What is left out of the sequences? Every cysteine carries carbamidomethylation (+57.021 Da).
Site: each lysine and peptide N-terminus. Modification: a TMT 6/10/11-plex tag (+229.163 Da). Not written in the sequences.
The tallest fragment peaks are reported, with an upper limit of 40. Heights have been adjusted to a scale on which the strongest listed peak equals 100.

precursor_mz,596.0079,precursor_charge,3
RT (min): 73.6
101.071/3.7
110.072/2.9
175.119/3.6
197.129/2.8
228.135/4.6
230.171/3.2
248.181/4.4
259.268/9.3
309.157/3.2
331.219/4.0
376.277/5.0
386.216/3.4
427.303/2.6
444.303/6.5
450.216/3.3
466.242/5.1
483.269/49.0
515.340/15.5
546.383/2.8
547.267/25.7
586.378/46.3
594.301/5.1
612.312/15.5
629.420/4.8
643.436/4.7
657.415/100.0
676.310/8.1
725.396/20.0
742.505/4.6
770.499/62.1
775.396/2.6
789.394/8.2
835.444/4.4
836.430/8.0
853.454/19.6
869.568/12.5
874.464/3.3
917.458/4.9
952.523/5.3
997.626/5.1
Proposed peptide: TIAAALVQIEPGAM(+15.99)R
Confidence: 99%
Mods: oxidation on M14 | Chemical formula: C75[13C]4H137N20[15N]O23S | Theoretical neutral mass: 1785.0021 Da | Precursor mass error: -0.2 ppm | Protein: Oxalate decarboxylase OxdD (oxdD, O34767) | Protein's organism: Bacillus subtilis | Residues the ladder does not order: G12-M14
Peak labels:
- imm Q, 101.071
- y1, 175.119
- int. VQ, 228.135
- whole tag, 230.171
- b1, 331.219
- y4-CH4SO, 386.216
- b2, 444.303
- y4, 450.216
- y5-CH4SO, 483.269
- b3, 515.340
- y5, 547.267
- b4, 586.378
- y6-CH4SO, 612.312
- a5, 629.420
- b5, 657.415
- y6, 676.310
- y7-CH4SO, 725.396
- a6, 742.505
- b6, 770.499
- y7, 789.394
- y8-CH4SO, 853.454
- b7, 869.568
- y8, 917.458
- y9-CH4SO, 952.523
- b8, 997.626

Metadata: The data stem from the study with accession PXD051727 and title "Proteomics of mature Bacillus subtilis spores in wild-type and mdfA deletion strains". The sample derives from Bacillus subtilis PY79. Sample conditions: strain: PY79; material: mature spores; extract: high pH reversed-phase peptide fraction; fraction: 6. Digestion enzyme: trypsin. The mass spectrometer was Orbitrap Fusion.